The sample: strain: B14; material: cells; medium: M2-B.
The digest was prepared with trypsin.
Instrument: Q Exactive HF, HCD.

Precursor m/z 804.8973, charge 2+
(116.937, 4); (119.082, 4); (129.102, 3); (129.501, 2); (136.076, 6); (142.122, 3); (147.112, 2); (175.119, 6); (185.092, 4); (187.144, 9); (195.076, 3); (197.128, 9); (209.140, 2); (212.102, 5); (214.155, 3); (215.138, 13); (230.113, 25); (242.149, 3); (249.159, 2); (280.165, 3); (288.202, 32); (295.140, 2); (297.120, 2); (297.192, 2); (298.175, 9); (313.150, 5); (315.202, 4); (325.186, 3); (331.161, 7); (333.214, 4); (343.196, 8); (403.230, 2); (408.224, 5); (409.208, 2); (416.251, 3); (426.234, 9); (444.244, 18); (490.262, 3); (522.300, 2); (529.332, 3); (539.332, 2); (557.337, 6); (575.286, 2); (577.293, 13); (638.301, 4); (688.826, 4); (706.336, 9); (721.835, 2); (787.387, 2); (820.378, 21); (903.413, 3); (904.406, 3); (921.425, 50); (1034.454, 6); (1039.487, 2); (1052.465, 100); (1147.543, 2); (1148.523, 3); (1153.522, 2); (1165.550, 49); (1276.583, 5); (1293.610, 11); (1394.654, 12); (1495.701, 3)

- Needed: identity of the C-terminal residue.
  That is arginine (R).

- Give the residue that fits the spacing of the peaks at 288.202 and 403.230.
  The two peaks differ by 115.028; this matches aspartate (D), residue mass 115.027.

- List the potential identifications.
  1. ITTQIMTNESSDLR (confidence 0.99)

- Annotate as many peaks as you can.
  175.119 [y_1], 288.202 [y_2], 403.230 [y_3], 490.262 [y_4], 577.293 [y_5], 706.336 [y_6], 820.378 [y_7], 921.425 [y_8], 1052.465 [y_9], 1165.550 [y_10], 1293.610 [y_11], 1394.654 [y_12], 1495.701 [y_13], 215.138 [b_2], 444.244 [b_4], 903.413 [y_8-18], 904.406 [y_8-17], 1034.454 [y_9-18], 1147.543 [y_10-18], 1148.523 [y_10-17], 1276.583 [y_11-17], 638.301 [y_11-18^2+], 688.826 [y_12-18^2+], 197.128 [b_2-18], 298.175 [b_3-18], 426.234 [b_4-18], 187.144 [a_2], 416.251 [a_4], 212.102 [internal TQ-18], 214.155 [internal QI-28], 230.113 [internal TQ], 242.149 [internal QI], 313.150 [internal TTQ-18], 325.186 [internal TQI-18], 331.161 [internal TTQ], 343.196 [internal TQI]

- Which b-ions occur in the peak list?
  b2 and b4.

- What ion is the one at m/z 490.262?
  At m/z 490.262: y_4, corresponding to the last 4 residues (SDLR), charge 1+.